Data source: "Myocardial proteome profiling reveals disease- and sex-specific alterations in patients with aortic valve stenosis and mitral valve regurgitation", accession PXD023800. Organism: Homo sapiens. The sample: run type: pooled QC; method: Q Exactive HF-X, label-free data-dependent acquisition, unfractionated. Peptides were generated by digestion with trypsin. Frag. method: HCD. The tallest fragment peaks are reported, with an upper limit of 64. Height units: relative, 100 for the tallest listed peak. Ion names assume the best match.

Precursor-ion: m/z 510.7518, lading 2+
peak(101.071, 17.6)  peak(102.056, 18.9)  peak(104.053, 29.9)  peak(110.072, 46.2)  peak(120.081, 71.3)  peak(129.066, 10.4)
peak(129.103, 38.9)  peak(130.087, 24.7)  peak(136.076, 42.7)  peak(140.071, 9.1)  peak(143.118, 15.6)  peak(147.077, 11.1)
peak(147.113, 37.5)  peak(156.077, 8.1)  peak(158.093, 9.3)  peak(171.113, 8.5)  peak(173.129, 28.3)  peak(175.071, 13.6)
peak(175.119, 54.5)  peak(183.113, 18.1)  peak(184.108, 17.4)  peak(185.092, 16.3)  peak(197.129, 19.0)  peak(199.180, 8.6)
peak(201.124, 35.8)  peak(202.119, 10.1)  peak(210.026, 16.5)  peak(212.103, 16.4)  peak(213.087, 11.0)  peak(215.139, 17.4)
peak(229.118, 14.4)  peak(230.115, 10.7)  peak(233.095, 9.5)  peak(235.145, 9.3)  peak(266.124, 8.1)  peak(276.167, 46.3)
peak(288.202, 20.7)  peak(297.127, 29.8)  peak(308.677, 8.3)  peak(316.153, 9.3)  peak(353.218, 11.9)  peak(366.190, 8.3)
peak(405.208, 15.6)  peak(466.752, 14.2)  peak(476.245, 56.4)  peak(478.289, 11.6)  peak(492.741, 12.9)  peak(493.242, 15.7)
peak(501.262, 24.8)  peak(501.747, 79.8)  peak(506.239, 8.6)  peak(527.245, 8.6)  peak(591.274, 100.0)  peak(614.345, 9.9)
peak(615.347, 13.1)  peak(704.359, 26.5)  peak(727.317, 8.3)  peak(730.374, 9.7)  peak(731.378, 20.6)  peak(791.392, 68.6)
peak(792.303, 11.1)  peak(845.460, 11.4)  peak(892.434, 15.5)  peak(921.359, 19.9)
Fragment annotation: 175.119 y1 +R | 276.167 y2 +T | 405.208 y3 +E | 476.245 y4 +A | 591.274 y5 +D | 704.359 y6 +L | 791.392 y7 +S | 892.434 y8 +T | 230.115 b2 +QT | 158.093 y1-NH3 | 212.103 b2-H2O | 213.087 b2-NH3 | 527.245 b5-H2O | 101.071 a1 | 202.119 a2 | 501.747 precursor-H2O²⁺ | 316.153 int SLD | 102.056 imm E
Peptide: QTSLDAETR
Est. probability: 0.99
Monoisotopic mass: 1019.4884 Da
Error: +0.7 ppm
Share of listed intensity explained: 40%
Bond coverage: 8 of 8
Observed mass: 1019.489 Da